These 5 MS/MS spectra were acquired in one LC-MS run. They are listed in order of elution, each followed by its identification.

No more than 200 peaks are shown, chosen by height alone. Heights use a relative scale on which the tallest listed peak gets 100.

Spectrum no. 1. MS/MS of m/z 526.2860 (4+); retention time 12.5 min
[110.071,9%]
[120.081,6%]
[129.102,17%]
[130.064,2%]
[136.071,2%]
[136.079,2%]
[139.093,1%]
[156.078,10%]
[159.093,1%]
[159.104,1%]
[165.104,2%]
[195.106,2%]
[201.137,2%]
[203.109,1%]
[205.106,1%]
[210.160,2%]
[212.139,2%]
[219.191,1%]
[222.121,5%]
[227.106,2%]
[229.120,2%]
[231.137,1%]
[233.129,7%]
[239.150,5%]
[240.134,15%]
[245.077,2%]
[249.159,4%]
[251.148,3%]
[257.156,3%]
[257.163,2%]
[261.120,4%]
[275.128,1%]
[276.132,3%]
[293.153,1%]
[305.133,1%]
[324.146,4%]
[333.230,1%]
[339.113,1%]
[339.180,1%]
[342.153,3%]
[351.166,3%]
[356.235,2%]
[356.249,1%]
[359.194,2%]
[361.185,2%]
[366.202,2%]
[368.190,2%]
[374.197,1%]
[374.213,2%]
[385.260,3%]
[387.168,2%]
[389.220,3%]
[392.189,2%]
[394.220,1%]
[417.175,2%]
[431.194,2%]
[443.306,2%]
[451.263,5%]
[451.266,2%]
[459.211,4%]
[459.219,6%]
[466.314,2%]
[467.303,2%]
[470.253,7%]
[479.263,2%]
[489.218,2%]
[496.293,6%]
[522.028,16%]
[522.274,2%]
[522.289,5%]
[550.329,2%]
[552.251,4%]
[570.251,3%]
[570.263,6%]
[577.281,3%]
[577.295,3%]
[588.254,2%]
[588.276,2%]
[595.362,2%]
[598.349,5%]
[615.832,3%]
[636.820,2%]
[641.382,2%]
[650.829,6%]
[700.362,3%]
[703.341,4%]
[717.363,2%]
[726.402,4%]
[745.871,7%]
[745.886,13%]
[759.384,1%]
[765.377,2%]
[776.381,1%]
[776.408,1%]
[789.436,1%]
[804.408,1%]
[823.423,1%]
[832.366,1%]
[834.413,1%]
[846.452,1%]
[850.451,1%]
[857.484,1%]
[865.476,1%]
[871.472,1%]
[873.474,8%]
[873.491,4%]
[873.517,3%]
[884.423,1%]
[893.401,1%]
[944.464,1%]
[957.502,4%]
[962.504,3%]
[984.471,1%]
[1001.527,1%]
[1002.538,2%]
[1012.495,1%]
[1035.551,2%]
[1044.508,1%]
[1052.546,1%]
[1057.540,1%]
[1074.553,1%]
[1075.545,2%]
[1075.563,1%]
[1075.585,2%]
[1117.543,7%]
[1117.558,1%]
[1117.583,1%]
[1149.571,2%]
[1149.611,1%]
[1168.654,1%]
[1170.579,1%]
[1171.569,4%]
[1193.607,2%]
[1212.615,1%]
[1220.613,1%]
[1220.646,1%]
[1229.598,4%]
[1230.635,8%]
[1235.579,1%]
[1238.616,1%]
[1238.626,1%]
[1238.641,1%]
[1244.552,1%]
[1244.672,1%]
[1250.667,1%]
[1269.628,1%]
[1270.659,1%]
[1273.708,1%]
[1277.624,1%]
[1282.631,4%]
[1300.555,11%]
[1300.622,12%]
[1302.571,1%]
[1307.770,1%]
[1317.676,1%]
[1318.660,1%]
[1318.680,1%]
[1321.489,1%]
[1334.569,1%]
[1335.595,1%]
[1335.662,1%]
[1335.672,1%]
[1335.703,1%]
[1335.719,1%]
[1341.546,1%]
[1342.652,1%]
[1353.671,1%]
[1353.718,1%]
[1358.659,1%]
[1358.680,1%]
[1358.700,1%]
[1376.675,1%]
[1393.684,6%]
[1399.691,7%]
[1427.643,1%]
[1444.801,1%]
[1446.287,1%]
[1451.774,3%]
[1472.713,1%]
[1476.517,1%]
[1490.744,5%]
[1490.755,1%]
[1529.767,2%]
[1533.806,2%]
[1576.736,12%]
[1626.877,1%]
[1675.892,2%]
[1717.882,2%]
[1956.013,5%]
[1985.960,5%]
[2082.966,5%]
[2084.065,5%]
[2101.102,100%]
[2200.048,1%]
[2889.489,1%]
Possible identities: {"KQKVQPYLDEFQKKWH": "99%"}
Molecular formula: C99H148N26O25; Monoisotopic mass: 2101.1109 Da; Precursor mass error: +1.9 ppm; Source protein: Apolipoprotein A-I (APOA1, P15497); Precursor neutral mass: 2101.115 Da
Interpreted peaks:
522.03  precursor-NH3(4+)
240.13  b2-NH3
156.08  y1
110.07  imm. H
1230.64  y9
873.47  y6
1117.54  y8
470.25  y3
745.87  y11(2+)
1393.68  y10
120.08  b2-H2O(2+)
239.15  b2-H2O
598.35  y4
1490.74  y11
1956.01  y15-H2O
726.40  y5
324.15  y2-H2O
342.15  y2
385.26  b3
257.16  b2
522.27  precursor-NH3(4+) 13C
466.31  b4-H2O
595.36  b5-NH3
467.30  b4-NH3
1717.88  y13
1212.62  b10-NH3
159.09  imm. W
850.45  y13-H2O(2+)
1472.71  y11-H2O
1376.68  y10-NH3
1358.70  b11-H2O

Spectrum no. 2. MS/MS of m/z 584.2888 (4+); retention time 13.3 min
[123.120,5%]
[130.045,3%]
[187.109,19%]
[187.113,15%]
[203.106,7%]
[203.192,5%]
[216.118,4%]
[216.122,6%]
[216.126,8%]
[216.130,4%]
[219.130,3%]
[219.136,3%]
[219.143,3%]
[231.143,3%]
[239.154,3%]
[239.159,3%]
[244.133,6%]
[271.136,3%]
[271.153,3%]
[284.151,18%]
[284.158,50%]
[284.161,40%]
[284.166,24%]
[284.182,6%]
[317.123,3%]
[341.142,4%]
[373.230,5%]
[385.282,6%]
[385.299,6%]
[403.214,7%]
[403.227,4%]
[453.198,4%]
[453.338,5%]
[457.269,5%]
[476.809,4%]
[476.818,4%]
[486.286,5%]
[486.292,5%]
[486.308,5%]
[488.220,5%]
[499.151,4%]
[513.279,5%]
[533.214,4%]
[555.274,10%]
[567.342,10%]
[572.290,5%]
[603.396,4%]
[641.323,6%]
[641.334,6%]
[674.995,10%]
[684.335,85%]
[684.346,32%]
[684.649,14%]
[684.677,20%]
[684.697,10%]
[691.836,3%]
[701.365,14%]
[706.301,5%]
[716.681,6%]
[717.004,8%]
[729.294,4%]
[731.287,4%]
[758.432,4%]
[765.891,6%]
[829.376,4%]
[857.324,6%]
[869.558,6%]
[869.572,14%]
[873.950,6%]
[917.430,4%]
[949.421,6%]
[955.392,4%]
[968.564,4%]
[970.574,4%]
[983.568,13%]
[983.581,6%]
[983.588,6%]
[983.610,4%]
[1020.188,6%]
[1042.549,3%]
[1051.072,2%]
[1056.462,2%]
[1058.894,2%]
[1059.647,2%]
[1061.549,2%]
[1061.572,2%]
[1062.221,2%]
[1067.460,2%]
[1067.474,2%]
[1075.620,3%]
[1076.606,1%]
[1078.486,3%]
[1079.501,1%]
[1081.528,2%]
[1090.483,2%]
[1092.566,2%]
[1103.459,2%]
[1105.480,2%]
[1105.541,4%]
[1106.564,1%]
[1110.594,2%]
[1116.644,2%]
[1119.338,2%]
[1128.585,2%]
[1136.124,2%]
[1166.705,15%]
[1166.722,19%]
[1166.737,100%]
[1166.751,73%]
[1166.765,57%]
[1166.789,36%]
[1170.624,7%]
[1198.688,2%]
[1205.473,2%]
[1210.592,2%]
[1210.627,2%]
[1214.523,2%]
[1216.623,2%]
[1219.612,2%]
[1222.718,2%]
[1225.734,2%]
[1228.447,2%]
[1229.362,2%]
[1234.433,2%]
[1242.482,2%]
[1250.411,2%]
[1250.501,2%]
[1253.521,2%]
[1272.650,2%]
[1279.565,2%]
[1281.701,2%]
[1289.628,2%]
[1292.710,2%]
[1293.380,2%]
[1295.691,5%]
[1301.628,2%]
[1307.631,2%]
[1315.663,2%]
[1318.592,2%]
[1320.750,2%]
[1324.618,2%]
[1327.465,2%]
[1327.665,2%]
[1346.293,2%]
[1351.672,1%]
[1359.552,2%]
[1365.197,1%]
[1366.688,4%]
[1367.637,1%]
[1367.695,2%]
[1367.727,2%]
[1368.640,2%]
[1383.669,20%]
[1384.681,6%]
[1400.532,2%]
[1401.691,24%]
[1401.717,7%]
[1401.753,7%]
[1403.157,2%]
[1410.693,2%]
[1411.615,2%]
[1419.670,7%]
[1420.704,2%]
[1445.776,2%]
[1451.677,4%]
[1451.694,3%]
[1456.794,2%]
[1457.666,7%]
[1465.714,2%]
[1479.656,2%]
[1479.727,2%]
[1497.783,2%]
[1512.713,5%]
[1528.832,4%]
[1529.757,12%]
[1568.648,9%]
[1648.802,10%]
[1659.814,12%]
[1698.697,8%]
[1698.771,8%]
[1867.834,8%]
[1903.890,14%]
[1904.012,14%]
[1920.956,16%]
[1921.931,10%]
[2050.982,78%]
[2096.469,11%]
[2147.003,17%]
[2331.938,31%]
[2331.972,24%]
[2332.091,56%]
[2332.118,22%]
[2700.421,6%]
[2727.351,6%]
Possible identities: {"SRGRDLNRSFPDQFSTGEPPA": "90%"}
Molecular formula: C99H152N32O34; Monoisotopic mass: 2333.1149 Da; Precursor mass error: +4.8 ppm; Source protein: Carboxypeptidase D (CPD, O75976); Precursor neutral mass: 2333.126 Da
Interpreted peaks:
684.34  b18(3+)
2050.98  b18
284.16  y3
1401.69  b12
1383.67  b12-H2O
187.11  y2
1903.89  b17-H2O
701.37  b12(2+)
1529.76  b13
1659.81  b14-NH3
1921.93  b17
555.27  b5-NH3
1384.68  b12-H2O 13C
716.68  b19(3+)
641.32  b17(3+)
1512.71  b13-NH3
572.29  b5
488.22  int(FPDQ)
457.27  b4
1042.55  b9

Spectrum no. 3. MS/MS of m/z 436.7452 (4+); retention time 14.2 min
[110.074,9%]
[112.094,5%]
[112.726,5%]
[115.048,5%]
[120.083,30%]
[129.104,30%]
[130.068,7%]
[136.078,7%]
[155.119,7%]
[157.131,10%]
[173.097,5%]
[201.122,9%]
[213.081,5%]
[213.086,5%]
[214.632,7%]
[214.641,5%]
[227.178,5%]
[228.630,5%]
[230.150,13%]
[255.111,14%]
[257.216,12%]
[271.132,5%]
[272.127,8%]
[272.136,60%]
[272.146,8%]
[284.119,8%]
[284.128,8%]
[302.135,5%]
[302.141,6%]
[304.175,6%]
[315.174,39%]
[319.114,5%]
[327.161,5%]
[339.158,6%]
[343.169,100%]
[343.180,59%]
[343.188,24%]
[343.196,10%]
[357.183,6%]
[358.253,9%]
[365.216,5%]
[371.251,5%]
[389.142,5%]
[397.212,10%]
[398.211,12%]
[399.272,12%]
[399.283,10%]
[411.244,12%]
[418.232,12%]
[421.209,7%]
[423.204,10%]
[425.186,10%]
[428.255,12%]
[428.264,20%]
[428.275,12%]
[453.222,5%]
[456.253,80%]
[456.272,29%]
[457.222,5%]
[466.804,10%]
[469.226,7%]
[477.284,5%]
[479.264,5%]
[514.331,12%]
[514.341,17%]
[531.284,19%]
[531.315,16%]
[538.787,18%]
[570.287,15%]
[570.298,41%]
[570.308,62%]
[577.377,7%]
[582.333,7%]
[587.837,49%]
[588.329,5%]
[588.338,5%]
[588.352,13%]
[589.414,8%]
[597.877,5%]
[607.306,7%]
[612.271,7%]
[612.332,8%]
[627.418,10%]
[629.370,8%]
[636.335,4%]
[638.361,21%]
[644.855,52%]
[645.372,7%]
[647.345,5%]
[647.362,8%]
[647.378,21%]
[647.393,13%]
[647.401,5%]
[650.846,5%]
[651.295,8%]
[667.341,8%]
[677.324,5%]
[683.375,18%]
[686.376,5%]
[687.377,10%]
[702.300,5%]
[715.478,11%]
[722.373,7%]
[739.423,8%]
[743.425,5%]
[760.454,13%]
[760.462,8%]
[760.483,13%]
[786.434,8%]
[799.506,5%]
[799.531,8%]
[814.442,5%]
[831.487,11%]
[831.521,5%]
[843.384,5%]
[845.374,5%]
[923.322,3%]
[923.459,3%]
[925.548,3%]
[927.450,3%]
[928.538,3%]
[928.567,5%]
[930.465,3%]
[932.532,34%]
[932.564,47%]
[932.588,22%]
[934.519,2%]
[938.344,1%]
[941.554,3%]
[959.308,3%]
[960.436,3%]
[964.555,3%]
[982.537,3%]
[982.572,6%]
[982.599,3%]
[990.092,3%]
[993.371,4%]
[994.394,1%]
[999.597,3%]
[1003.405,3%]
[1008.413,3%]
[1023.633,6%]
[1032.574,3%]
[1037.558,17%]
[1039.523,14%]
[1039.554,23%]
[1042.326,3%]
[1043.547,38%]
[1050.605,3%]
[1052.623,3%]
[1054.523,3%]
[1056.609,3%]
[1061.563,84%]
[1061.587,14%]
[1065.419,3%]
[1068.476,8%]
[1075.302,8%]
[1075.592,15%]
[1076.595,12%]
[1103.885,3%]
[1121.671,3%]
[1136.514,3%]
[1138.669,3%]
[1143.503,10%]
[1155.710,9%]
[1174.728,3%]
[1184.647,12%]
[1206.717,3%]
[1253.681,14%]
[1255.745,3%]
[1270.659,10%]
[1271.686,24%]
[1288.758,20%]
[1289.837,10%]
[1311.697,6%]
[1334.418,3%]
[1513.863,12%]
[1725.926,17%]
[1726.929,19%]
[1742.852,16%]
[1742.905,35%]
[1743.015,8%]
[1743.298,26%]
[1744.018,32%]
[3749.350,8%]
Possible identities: {"RDALNIETAIKTKGVD": "99%"}
Molecular formula: C74H130N22O26; Monoisotopic mass: 1742.9527 Da; Precursor mass error: -0.6 ppm; Precursor neutral mass: 1742.952 Da
Interpreted peaks:
343.17  b3
456.25  b4
272.14  b2
644.86  y12(2+)
587.84  y11(2+)
570.30  b5
315.17  a3
932.53  y9
1271.69  y12-NH3
647.38  y6
531.28  y10(2+)
683.38  b6
255.11  b2-NH3
1061.59  y10
760.45  y7
398.21  b7-NH3(2+)
418.23  y4
831.49  y8
272.13  y3-H2O
629.37  y6-H2O
743.43  y7-NH3
588.34  y11(2+) 13C
302.14  int(ETA)
228.63  b4(2+)
636.34  y12-NH3(2+)

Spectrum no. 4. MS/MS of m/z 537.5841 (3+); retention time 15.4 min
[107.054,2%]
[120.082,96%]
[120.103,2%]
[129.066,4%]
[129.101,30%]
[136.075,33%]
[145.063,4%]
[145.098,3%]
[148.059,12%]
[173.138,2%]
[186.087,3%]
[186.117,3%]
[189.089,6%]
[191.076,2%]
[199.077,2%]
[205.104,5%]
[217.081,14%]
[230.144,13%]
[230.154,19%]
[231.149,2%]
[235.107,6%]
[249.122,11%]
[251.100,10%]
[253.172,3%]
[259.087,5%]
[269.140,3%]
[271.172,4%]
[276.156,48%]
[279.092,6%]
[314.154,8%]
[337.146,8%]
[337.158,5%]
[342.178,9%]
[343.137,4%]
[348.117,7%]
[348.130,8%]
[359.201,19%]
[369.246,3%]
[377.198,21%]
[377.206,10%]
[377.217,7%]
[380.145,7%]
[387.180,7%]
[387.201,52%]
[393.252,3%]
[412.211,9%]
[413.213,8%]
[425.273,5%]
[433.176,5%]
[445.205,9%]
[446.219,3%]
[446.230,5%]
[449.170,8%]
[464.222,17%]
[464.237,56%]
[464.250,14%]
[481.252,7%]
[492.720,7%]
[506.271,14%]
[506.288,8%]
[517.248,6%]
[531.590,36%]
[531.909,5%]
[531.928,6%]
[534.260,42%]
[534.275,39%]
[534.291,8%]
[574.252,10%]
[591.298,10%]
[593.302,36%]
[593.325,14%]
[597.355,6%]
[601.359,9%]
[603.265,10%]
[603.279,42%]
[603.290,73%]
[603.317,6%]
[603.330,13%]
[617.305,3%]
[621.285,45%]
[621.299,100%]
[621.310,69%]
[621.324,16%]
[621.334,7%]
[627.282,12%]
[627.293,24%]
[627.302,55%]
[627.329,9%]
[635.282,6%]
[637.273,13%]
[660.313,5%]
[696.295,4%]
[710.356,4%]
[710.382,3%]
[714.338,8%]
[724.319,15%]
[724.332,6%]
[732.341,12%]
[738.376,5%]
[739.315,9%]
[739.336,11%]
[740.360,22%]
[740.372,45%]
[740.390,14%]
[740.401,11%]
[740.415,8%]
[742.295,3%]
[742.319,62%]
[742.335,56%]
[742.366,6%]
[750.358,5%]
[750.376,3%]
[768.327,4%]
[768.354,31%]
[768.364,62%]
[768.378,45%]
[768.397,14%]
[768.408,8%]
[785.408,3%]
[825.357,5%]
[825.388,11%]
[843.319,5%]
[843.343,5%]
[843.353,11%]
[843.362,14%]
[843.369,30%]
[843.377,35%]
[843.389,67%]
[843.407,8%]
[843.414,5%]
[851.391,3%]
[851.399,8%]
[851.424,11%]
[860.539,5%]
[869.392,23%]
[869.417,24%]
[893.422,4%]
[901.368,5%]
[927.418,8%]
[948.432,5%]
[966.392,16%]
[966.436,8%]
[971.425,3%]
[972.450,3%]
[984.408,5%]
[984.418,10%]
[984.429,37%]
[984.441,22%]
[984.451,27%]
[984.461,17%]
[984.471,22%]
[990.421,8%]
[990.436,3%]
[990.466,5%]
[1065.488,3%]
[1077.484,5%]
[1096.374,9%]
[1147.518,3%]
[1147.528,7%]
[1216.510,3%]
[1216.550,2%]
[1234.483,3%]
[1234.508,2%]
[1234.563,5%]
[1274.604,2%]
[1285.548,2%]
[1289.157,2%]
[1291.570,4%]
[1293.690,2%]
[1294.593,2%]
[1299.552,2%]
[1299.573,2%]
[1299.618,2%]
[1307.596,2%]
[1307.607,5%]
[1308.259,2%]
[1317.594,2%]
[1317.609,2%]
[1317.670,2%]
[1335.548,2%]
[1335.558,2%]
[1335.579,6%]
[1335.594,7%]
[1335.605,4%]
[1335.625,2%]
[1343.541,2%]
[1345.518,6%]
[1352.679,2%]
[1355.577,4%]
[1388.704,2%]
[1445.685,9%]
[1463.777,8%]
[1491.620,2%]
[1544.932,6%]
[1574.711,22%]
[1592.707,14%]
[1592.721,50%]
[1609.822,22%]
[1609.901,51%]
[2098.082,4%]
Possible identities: {"RTEFSFTDYSTKE": "99%"}
Molecular formula: C71H103N17O26; Monoisotopic mass: 1609.7260 Da; Precursor mass error: +2.8 ppm; Source protein: Cochlin (COCH, O43405); Precursor neutral mass: 1609.730 Da
Interpreted peaks:
621.30  b5
120.08  imm. F
603.29  b5-H2O
768.36  b6
742.32  y6
464.24  y4
627.30  y5
387.20  b3
276.16  y2
740.37  a6
534.26  b4
593.30  a5
531.59  precursor-H2O(3+)
843.38  y7
136.08  imm. Y
869.42  b7
984.44  b8
359.20  a3
724.32  y6-H2O
506.27  a4
732.34  b12(2+)
148.06  y1
377.21  y3
574.25  b9(2+)
1445.69  b12-H2O
966.44  b8-H2O
314.15  y5(2+)
851.40  b7-H2O
1335.59  b11
1147.53  b9
492.72  b8(2+)
380.15  int(TDY)
531.93  precursor-H2O(3+) 13C
517.25  b4-NH3
1335.58  y11-H2O
1234.56  b10
1077.48  y9
446.23  y4-H2O
825.36  y7-H2O
531.91  precursor-NH3(3+)
750.36  b6-H2O
990.44  y8
972.45  y8-H2O
1216.51  b10-H2O
1317.59  b11-H2O
1307.60  a11

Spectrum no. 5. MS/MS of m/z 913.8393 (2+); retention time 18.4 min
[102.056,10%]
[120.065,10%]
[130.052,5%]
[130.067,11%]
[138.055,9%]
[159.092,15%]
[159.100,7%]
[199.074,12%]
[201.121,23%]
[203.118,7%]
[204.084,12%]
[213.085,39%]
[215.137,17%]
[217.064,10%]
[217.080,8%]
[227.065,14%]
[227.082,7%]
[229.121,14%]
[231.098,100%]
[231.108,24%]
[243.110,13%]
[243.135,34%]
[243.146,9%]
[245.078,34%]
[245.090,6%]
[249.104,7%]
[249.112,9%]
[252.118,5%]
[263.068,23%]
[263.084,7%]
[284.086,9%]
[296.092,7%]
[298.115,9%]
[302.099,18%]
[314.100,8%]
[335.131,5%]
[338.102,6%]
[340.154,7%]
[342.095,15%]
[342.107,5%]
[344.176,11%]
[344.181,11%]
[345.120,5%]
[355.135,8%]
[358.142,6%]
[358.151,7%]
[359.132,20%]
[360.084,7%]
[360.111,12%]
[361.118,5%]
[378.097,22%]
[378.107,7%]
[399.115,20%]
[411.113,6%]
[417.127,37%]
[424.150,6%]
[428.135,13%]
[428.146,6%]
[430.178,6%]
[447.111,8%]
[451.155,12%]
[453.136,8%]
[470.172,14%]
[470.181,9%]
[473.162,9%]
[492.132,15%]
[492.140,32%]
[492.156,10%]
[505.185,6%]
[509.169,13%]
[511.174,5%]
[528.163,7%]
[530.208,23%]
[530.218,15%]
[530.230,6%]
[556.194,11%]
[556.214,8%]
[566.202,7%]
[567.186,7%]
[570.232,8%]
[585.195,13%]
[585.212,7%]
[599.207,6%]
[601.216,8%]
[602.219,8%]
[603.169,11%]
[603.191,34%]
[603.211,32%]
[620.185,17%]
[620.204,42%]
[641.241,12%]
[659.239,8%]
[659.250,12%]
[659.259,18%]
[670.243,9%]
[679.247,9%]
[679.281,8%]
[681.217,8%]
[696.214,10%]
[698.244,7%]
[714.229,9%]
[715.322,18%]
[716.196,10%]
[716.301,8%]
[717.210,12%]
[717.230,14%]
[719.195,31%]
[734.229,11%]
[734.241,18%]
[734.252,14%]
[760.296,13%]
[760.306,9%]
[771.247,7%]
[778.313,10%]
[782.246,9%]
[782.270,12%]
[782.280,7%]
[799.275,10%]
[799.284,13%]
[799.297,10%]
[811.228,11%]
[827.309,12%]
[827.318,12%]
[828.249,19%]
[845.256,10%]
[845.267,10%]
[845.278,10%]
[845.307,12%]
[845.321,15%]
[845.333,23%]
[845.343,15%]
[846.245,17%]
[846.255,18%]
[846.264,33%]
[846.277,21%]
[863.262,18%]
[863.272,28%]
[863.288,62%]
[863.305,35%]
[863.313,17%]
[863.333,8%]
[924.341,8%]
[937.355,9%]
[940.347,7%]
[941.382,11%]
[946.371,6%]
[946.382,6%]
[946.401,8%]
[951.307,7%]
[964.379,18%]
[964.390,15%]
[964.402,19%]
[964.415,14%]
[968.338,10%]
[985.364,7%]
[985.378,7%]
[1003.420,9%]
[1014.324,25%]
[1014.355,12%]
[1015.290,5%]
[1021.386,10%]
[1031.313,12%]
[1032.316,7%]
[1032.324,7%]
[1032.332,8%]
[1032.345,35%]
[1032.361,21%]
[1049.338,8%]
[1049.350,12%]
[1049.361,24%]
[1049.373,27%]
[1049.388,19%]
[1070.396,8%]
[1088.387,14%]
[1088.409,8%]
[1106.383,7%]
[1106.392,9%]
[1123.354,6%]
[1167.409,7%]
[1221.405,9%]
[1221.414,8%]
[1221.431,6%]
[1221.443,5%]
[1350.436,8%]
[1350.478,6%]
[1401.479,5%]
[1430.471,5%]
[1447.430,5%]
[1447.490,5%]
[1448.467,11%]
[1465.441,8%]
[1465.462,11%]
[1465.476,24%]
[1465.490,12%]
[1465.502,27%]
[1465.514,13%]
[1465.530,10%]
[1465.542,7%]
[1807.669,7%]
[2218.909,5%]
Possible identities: {"M[+15.9949]DDNQNEWGDEDLET": "99%"}
Molecular formula: C72H103N19O35S; Monoisotopic mass: 1825.6585 Da; Precursor mass error: +3.1 ppm; Source protein: Neurogenic locus notch homolog protein 1 (NOTCH1, P46531); Precursor neutral mass: 1825.664 Da
Interpreted peaks:
231.10  y2-H2O
863.29  b7
620.20  b5
417.13  int(GDED)
1032.35  b8-NH3
492.14  b4
1465.48  b12
1049.36  b8
263.07  b2
378.10  b3
846.26  b7-NH3
734.24  b6
302.10  int(GDE)
159.09  imm. W
964.39  y8
1088.39  b9-H2O
760.30  y7-H2O
799.28  b7-CH4SO
717.21  b6-NH3
1448.47  b12-NH3
344.18  y3-H2O
603.17  b5-NH3
845.28  b7-H2O
102.06  y1-H2O
778.31  y7
120.07  y1
473.16  int(DDNQ)
249.11  y2
284.09  int(GDE-H2O)
670.24  b6-CH4SO
1221.41  b10
314.10  b3-CH4SO
1350.44  b11
985.36  b8-CH4SO
1106.38  b9
360.08  b3-H2O
946.38  y8-H2O
1447.49  b12-H2O
1401.48  b12-CH4SO

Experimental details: Sample species: Homo sapiens. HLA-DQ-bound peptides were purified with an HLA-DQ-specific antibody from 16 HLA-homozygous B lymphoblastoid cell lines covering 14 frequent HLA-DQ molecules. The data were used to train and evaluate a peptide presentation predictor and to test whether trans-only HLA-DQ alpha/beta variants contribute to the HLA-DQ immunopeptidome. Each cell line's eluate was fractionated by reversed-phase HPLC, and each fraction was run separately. Recorded for this sample: run type: fraction series; material: HLA-homozygous B lymphoblastoid cells; medium: RPMI with 15% fetal bovine serum and sodium pyruvate; extract: HLA-DQ-bound peptides (SPVL3 antibody affinity eluate); fraction: RP-HPLC fraction 20. Digestion: none; peptides measured without protease treatment. Mass spectrometer used: TripleTOF 5600.